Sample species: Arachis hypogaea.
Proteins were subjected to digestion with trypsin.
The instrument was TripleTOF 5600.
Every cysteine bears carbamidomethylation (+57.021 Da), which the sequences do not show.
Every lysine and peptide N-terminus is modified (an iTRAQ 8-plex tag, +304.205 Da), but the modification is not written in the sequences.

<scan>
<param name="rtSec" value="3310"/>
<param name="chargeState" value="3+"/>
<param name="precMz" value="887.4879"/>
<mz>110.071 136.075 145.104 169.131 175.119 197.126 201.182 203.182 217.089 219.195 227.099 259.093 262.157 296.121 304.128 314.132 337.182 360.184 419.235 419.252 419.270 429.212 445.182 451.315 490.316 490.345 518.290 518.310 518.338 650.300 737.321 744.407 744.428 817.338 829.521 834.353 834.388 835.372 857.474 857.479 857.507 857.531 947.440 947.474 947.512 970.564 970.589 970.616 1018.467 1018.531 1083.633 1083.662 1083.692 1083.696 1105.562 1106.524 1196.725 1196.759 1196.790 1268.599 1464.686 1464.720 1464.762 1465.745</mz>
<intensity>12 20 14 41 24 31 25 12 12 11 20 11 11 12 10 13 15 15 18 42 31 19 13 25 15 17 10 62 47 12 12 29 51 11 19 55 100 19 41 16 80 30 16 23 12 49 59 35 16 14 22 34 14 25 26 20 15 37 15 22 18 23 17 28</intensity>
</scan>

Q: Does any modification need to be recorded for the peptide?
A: None.

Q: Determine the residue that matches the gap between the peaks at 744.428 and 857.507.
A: The peaks are 113.079 apart, matching leucine or isoleucine (L/I) with residue mass 113.084.

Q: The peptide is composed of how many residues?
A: It contains 21 residues.

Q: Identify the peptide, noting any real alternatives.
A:
1. NVPELIILPVYSALPSEMQSR [0.99]

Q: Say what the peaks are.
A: {"immonium Y": 136.075, "y1": 175.119, "b1": 419.252, "y5": 650.300, "y6": 737.321, "b4": 744.428, "y7-17": 817.338, "y7": 834.388, "b5": 857.507, "y8": 947.474, "b6": 970.589, "b7": 1083.662, "b8": 1196.759, "y11": 1268.599, "y13": 1464.720}

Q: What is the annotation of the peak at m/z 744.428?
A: The identity of the m/z 744.428 peak is b4: the first 4 residues (NVPE), charge 1+.